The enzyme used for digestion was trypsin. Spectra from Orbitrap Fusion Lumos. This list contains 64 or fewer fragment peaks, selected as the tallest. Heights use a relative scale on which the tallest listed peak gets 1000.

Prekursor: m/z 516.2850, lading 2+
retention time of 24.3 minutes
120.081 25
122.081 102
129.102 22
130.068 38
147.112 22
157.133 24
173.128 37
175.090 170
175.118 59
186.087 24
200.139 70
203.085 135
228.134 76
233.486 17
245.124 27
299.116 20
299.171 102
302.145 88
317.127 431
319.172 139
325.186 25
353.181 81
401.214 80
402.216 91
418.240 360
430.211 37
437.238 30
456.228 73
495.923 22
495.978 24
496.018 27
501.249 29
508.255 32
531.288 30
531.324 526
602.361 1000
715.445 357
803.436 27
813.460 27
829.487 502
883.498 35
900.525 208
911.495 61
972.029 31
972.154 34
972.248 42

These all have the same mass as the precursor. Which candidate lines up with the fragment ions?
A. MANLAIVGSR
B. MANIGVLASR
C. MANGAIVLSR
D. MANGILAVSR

A fits best. b and y ions matched to peaks: 12 for A, 8 for B, 6 for C and 6 for D.

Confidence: very high, 99%
Peak assignments:
a2+ 175.090
y1+ 175.118
internal AN 186.087
internal NL-CO 200.139
b2+ 203.085
internal NL 228.134
y2-NH3+ 245.124
b3-H2O+ 299.116
internal ANL 299.171
y3-NH3+ 302.145
b3+ 317.127
y3+ 319.172
y4-NH3+ 401.214
a4+ 402.216
y4+ 418.240
b4+ 430.211
b5+ 501.249
y5+ 531.324
y6+ 602.361
y7+ 715.445
y8+ 829.487
y9-NH3+ 883.498
y9+ 900.525